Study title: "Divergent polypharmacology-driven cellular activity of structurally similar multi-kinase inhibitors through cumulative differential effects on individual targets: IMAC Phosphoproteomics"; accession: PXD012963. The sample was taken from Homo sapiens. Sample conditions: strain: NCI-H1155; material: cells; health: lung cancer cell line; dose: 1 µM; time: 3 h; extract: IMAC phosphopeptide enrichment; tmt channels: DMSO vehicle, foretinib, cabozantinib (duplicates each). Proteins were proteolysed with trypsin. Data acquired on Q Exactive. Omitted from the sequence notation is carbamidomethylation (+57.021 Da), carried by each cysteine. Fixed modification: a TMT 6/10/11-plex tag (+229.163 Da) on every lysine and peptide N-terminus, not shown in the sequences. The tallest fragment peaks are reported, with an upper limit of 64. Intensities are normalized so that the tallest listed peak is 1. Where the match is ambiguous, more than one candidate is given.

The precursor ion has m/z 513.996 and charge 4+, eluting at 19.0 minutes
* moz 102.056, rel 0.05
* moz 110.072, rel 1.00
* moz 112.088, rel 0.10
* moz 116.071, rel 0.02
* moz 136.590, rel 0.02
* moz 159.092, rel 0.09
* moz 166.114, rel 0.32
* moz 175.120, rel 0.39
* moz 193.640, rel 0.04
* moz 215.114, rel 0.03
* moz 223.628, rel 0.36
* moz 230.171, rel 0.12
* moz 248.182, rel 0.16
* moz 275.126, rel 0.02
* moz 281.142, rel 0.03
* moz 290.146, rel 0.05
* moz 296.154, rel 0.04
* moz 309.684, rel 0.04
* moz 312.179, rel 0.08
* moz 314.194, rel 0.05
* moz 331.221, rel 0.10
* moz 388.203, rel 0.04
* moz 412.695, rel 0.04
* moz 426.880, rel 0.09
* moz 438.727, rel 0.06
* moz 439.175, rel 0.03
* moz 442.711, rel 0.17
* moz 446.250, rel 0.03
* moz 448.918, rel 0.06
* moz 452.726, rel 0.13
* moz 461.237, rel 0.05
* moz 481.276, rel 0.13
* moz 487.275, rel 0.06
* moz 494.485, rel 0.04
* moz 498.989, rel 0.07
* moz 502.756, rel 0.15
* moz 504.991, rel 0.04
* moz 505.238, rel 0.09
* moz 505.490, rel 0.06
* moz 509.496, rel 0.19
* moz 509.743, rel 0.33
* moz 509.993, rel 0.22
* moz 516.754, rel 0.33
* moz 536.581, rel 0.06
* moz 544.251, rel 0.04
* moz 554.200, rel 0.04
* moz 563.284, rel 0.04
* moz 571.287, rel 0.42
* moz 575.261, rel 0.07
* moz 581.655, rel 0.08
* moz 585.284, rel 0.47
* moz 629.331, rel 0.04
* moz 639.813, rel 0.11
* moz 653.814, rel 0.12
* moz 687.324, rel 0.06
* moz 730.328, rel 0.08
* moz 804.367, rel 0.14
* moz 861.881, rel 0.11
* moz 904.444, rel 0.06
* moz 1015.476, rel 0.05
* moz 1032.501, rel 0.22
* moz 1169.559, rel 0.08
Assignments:
175.120 y1
331.221 y2
166.114 y2++
446.250 y3
223.628 y3++
281.142 y4++
442.711 y6++
193.640 b1++
388.203 b4++
904.444 b5
452.726 b5++
1032.501 b6
516.754 b6++
1169.559 b7
585.284 b7++
653.814 b8++
804.367 b10++
536.581 b10+++
861.881 b11++
314.194 y2-NH3
215.114 y3-NH3++
544.251 y4-NH3
730.328 y5-NH3
629.331 b3-NH3
1015.476 b6-NH3
509.496 precursor-H2O++++
509.743 precursor-NH3++++
275.126 int. HH
439.175 int. HWD
554.200 int. HWDD
102.056 imm E
110.072 imm H
112.088 imm R-NH3
159.092 imm W
230.171 tag ion
509.993 precursor-NH3++++ iso1
Putative peptide: RMEEEQHHWDDRR (secure)
Chemical formula: C82[13C]4H130N29[15N]O27S; Cleavages seen: 10 of 12; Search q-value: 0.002; Protein's organism: Homo sapiens; Order not shown by the fragments: M2-E4